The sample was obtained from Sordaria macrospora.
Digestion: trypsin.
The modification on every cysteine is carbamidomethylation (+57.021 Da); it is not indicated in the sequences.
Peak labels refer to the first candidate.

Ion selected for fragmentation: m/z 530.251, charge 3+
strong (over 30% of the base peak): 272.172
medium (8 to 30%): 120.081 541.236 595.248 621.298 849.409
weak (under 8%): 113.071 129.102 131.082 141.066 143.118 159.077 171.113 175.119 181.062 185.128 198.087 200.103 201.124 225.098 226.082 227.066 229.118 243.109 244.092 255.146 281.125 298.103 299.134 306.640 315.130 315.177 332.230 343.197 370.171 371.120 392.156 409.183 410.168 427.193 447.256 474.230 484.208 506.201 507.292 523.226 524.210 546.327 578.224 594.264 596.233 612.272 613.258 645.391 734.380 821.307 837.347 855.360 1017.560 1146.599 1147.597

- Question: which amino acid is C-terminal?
  It is arginine (R).

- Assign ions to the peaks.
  {"175.119": "y1 +R", "272.172": "y2 +P", "474.230": "y4 +SD", "621.298": "y5 +F", "734.380": "y6 +L", "849.409": "y7 +D", "243.109": "b2 +QN", "427.193": "b4 +PS", "541.236": "b5 +N", "612.272": "b6 +A", "855.360": "b8 +QD", "255.146": "y2-NH3", "370.171": "y3-NH3", "225.098": "b2-H2O", "226.082": "b2-NH3", "409.183": "b4-H2O", "410.168": "b4-NH3", "523.226": "b5-H2O", "524.210": "b5-NH3", "594.264": "b6-H2O", "595.248": "b6-NH3", "837.347": "b8-H2O", "200.103": "internal-AQ", "201.124": "internal-DL-CO", "229.118": "internal-DL", "244.092": "internal-QD", "281.125": "internal-NPS-H2O", "299.134": "internal-NPS", "315.130": "internal-AQD", "613.258": "internal-PSNAQD", "120.081": "Imm-F"}

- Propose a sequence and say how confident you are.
  QNPSNAQDLFSDPR
Estimated confidence: 0.99

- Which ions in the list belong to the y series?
  y1, y2, y4, y5, y6 and y7.

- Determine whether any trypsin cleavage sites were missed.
  Zero.